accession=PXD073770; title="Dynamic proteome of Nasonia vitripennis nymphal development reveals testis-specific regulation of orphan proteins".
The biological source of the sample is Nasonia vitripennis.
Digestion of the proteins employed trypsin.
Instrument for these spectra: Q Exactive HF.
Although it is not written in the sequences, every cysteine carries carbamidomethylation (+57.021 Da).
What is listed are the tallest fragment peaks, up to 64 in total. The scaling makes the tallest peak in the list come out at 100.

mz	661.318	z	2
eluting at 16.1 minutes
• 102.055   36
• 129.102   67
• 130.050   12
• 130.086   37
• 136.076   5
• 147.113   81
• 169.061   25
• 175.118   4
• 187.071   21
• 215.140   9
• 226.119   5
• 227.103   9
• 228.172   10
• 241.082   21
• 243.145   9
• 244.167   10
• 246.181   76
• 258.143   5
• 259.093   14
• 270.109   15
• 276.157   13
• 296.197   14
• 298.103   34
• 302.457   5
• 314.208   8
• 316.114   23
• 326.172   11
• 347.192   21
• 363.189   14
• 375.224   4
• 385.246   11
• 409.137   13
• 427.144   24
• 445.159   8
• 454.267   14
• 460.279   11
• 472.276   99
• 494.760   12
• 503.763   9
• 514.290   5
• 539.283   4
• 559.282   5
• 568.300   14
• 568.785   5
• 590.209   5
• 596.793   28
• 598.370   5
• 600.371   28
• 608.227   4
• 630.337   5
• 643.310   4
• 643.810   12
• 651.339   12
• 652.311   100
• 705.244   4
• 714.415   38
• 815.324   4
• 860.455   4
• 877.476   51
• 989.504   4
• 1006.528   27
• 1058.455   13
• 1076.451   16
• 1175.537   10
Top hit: EGEEYNKPEVK
Confidence: secure
Theoretical neutral mass: 1320.6198 Da; Share of listed intensity explained: 78%; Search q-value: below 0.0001; Protein: Uncharacterized protein (100118159, A0A7M7G394); Position in protein: 388-398; Organism: Nasonia vitripennis; Residues the ladder does not order: none
Peak identities:
102.06: a1
129.10: y1-H2O
130.09: y1-NH3
136.08: Y immonium
147.11: y1
169.06: b2-H2O
187.07: b2
227.10: internal PE
228.17: y2-H2O
241.08: internal EE-H2O
243.15: internal NK
246.18: y2
259.09: internal EE
298.10: b3-H2O
316.11: b3
326.17: internal PEV
375.22: y3
427.14: b4-H2O
445.16: b4
454.27: y4-H2O
472.28: y4
494.76: y8-H2O(2+)
503.76: y8(2+)
559.28: y9-H2O(2+)
590.21: b5-H2O
596.79: y10(2+)
600.37: y5
652.31: p-H2O(2+)
714.42: y6
860.46: y7-NH3
877.48: y7
1006.53: y8
1076.45: b9